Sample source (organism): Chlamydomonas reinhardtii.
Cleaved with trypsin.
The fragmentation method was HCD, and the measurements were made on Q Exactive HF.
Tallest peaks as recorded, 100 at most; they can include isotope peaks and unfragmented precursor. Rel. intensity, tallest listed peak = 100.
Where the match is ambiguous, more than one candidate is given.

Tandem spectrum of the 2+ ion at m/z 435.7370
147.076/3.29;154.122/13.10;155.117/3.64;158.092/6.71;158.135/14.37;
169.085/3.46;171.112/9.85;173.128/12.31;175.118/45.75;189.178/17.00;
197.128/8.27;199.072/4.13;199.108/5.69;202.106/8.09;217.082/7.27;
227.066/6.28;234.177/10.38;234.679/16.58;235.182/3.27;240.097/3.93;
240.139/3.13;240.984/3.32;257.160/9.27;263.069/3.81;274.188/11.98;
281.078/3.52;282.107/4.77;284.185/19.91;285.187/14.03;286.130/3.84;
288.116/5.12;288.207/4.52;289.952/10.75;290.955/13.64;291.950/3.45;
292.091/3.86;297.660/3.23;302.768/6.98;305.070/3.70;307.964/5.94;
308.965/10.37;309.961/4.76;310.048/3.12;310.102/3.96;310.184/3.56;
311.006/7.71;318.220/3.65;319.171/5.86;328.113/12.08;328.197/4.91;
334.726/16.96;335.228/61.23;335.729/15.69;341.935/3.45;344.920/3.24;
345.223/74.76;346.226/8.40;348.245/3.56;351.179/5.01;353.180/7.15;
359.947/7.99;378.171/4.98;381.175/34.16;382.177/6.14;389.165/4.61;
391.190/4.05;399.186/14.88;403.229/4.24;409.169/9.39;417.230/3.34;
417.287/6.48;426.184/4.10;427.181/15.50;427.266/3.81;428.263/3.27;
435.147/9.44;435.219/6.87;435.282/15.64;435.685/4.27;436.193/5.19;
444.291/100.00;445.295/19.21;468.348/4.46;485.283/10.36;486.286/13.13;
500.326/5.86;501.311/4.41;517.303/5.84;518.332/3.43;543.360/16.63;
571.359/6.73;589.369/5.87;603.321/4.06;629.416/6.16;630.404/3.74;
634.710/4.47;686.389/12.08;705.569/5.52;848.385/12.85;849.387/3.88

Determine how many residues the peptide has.
The peptide has 8 residues.

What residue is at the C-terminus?
Arginine, R.

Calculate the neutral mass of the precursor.
From (m/z − 1.00728) × 2 we get 869.459 Da.

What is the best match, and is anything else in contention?
[Gln->pyro-Glu]-QDTVVAVR
Match confidence: 99%

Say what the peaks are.
m/z 175.118: y1
m/z 274.188: y2
m/z 345.223: y3
m/z 444.291: y4
m/z 543.360: y5
m/z 227.066: b2
m/z 328.113: b3
m/z 427.181: b4
m/z 158.092: y1-NH3
m/z 257.160: y2-NH3
m/z 328.197: y3-NH3
m/z 427.266: y4-NH3
m/z 310.102: b3-H2O
m/z 409.169: b4-H2O
m/z 199.072: a2
m/z 399.186: a4
m/z 346.226: y3 isotope
m/z 445.295: y4 isotope

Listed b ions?
b2, b3 and b4.

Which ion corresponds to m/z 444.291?
The ion y4 accounts for m/z 444.291: the last 4 residues (VAVR), charge 1+.